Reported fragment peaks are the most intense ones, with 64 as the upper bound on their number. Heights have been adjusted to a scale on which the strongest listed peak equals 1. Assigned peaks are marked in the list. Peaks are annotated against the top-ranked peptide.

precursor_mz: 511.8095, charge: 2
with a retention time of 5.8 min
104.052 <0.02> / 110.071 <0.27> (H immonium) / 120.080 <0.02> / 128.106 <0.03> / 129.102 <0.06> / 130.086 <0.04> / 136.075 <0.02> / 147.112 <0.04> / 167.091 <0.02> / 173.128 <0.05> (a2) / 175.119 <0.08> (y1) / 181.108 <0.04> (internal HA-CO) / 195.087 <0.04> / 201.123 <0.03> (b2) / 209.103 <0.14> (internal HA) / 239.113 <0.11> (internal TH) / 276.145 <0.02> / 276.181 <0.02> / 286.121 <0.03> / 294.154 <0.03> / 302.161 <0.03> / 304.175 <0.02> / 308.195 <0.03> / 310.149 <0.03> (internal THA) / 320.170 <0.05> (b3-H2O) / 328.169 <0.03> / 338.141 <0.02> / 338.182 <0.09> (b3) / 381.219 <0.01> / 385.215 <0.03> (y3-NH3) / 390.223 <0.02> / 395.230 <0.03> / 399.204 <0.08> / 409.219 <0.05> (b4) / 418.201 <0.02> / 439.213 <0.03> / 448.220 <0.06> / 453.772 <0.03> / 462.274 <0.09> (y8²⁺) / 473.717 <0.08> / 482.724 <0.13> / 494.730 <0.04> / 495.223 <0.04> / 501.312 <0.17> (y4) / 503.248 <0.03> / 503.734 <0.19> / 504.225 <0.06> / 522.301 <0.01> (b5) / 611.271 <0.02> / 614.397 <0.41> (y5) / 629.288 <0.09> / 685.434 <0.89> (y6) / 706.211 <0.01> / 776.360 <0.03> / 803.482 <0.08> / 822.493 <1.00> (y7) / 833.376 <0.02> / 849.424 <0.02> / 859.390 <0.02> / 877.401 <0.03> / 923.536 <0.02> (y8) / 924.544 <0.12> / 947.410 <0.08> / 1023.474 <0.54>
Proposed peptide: VTHALVNIR
Confidence in the match: 0.99
Modified residues: none
Chemical formula: C45H79N15O12
Precursor error: +1.2 ppm
Intensity explained: 60%

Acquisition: Proteolysis: trypsin. The mass spectrometer used for acquisition was Orbitrap Fusion Lumos.